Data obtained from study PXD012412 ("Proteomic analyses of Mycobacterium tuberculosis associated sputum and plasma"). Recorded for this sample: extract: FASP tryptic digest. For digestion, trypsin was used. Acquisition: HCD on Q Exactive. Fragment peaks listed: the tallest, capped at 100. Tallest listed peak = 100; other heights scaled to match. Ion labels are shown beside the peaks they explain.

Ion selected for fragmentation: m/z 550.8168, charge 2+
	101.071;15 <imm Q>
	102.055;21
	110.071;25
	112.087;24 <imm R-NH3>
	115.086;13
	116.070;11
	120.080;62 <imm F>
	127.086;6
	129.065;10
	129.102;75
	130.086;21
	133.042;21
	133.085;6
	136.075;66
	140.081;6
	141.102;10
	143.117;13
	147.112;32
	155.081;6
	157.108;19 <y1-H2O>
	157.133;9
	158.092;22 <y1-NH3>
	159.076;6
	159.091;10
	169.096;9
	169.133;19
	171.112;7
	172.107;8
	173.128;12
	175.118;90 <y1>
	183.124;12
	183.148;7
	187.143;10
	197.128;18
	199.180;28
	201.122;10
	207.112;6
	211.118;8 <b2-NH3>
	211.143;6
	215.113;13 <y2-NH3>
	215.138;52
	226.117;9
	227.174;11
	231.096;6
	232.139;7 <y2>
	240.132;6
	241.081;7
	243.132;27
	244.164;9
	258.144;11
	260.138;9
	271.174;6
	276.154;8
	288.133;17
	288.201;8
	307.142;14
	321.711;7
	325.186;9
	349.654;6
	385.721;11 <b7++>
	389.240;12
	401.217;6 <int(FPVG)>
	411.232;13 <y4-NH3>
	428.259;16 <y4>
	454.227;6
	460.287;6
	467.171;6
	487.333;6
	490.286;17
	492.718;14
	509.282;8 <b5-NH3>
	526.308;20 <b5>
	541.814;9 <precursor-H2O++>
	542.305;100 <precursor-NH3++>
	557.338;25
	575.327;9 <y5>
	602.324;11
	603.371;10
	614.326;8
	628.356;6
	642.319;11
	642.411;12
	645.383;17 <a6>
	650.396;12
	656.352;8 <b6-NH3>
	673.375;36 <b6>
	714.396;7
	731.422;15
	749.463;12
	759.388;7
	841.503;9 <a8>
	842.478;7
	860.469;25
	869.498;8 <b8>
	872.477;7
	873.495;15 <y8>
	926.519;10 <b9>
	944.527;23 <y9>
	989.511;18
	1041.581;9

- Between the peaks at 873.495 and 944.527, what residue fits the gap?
  Spacing 71.032 -> alanine (A), residue mass 71.037.

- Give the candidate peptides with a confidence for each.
  1. RAGLQFPVGR (confidence 99%)

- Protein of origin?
  Histone H2A type 1-A (H2AC1, Q96QV6, Homo sapiens), residues 21 to 30; number of other genes with the same peptide: 14.

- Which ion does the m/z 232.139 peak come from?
  That's y2 at m/z 232.139, in other words the last 2 residues (GR), charge 1+.

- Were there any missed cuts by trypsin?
  Cleavage did not occur after R1; the total is 1.

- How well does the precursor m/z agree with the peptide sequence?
  The m/z should be 550.8198 in theory, so the error is -5.5 ppm.